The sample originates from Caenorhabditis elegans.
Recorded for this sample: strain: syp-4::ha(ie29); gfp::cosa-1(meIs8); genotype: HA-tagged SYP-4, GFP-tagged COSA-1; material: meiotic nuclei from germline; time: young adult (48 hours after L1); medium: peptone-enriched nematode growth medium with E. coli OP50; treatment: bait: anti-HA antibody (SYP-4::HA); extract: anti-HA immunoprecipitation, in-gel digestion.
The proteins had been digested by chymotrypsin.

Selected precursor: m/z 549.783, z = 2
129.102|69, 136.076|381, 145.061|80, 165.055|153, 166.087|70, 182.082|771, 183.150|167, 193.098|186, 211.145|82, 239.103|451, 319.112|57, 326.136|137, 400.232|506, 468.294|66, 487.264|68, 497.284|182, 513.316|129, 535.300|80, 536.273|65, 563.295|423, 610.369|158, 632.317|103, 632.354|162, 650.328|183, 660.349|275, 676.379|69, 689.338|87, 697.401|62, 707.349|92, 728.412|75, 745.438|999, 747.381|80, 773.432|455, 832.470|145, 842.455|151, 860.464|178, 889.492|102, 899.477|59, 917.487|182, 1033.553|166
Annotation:
  745.44 a(6)
  182.08 y(1)
  400.23 b(3)
  773.43 b(6)
  239.10 y(2)
  563.30 b(4)
  136.08 imm Y
  660.35 b(5)
  917.49 b(8)
  860.46 b(7)
  183.15 internal PL-CO
  632.35 a(5)
  842.46 b(7)-H2O
  832.47 a(7)
  326.14 y(3)
  889.49 a(8)
  211.15 internal PL
  535.30 a(4)
  145.06 internal SG
  536.27 y(5)
  899.48 b(8)-H2O
Proposed sequence: RKDYPLSGY (99%)
Mods: none
Chemical formula: C50H75N13O15
Monoisotopic mass: 1097.5506 Da
Intensity explained: 74%
Bonds covered: 6 of 8
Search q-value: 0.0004
Protein match: NADH dehydrogenase [ubiquinone] iron-sulfur protein 3, mitochondrial (nuo-2, Q86NC2)
Organism: Caenorhabditis elegans
Residues whose order the peaks leave open: R1-D3